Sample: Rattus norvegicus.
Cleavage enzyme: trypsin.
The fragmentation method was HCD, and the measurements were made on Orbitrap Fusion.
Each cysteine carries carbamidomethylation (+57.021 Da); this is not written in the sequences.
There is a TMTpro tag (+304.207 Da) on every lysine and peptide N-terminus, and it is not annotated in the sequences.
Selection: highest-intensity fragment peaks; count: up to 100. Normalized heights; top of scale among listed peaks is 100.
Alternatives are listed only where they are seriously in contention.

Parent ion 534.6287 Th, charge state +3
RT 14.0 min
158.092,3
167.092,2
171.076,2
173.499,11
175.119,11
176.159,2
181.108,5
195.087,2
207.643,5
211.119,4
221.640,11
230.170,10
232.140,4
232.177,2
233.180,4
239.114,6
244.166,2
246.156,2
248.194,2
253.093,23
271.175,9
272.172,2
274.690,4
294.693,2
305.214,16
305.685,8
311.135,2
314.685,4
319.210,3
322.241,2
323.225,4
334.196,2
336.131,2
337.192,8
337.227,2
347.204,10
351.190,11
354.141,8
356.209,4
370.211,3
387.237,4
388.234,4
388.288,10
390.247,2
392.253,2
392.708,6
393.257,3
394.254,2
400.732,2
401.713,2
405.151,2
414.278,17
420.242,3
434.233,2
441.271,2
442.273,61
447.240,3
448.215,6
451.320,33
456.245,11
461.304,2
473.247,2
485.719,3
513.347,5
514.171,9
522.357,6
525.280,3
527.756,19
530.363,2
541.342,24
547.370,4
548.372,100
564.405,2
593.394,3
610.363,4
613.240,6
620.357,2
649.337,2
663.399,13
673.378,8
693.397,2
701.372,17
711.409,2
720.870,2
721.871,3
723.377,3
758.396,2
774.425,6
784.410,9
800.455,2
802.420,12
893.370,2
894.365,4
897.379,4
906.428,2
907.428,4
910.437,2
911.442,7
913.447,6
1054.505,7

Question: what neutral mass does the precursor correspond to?
1600.864 Da = 3 × (m/z − 1.00728).

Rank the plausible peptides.
HVCTHDPK
ID confidence: 0.99

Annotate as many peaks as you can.
mz,ion
451.32,y1
548.37,y2
274.69,y2^2
663.40,y3
800.46,y4
400.73,y4^2
442.27,b1
221.64,b1^2
541.34,b2
271.18,b2^2
701.37,b3
351.19,b3^2
802.42,b4
401.71,b4^2
1054.51,b6
527.76,b6^2
530.36,y2-H2O
784.41,b4-H2O
392.71,b4-H2O^2
414.28,a1
513.35,a2
673.38,a3
774.43,a4
211.12,internal TH-CO
239.11,internal TH
253.09,internal HD
336.13,internal THD-H2O
354.14,internal THD
514.17,internal CTHD
305.21,cleaved tag

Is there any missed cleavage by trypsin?
No.